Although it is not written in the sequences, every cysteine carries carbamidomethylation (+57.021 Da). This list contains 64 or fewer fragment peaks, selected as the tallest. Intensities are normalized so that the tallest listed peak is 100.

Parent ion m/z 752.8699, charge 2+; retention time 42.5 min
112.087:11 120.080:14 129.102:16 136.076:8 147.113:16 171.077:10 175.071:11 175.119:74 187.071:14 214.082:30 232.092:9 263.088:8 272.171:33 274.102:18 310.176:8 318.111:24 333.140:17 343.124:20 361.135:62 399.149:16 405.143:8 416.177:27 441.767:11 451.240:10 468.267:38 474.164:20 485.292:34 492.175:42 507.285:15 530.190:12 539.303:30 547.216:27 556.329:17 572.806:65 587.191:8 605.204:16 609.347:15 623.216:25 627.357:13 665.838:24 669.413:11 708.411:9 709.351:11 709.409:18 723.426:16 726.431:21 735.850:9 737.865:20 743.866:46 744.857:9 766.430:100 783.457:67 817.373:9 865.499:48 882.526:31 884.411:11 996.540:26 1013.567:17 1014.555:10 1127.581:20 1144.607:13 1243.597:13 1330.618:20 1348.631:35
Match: SSGEMMVGGLAPGRR
Match confidence: 99%
Precursor mass error: -2.2 ppm
Bond coverage: 12 of 14
Source protein: Glial fibrillary acidic protein (GFAP, P14136)
Residues: 16-30
Order taken from the database: P12-R14
Fragment matches: 112.087 is imm. R-17, 175.071 is b2, 175.119 is y1, 187.071 is internal-GE, 214.082 is b3-18, 232.092 is b3, 263.088 is internal-MM, 274.102 is internal-SGE, 318.111 is internal-GEM, 333.140 is a4, 343.124 is b4-18, 361.135 is b4, 405.143 is internal-SGEM, 441.767 is y9^2+, 468.267 is y4-17, 474.164 is b5-18, 485.292 is y4, 492.175 is b5, 507.285 is y10^2+, 539.303 is y5-17, 556.329 is y5, 572.806 is y11^2+, 605.204 is b6-18, 623.216 is b6, 665.838 is y13^2+, 669.413 is y6, 709.351 is y14^2+, 709.409 is y7-17, 726.431 is y7, 743.866 is p-18^2+, 766.430 is y8-17, 783.457 is y8, 865.499 is y9-17, 882.526 is y9, 996.540 is y10-17, 1013.567 is y10, 1127.581 is y11-17, 1144.607 is y11, 1330.618 is b14

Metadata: Sampled organism(s): Homo sapiens. Sample conditions: clinical group: histologically normal; time: adult; material: spinal cord; extract: basic reversed-phase peptide fractionation; method: basic reversed-phase fractionation, LTQ Orbitrap Elite; fraction: 09. The technique used to fragment the peptides was HCD.